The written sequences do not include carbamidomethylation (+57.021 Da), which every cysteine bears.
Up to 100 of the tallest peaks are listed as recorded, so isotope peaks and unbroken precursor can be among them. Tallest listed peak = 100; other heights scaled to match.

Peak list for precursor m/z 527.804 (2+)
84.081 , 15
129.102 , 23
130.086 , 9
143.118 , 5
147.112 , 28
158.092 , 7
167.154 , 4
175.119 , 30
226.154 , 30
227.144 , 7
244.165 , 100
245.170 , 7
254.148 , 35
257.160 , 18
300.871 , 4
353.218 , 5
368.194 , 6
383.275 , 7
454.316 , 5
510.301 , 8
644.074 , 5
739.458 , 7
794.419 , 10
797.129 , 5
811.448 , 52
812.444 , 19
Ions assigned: {"147.112": "y1", "244.165": "y2", "383.275": "b3", "454.316": "b4", "811.448": "b7", "129.102": "y1-18", "130.086": "y1-17", "226.154": "y2-18", "794.419": "b7-17", "84.081": "Imm-K-17", "245.170": "y2 13C", "812.444": "b7 13C"}
Leading candidate: RLIANQDPK (99%)
Modified residues: none
Elemental formula: C45H79N15O14
Explained intensity: 67%
From protein: DNA-directed RNA polymerase subunit beta' (rpoC, Q97NQ8)
Location: 715-723
Protein's organism: Streptococcus pneumoniae
Neutral mass: 1053.593 Da
Residues whose order the peaks leave open: R1-I3, N5-D7

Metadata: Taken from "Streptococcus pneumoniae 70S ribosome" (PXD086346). Species: Streptococcus pneumoniae TIGR4. Recorded for this sample: strain: TIGR4; material: purified 70S ribosome; extract: in-gel trypsin digest, three gel slices. Protease used: trypsin. Data were collected on Q Exactive HF.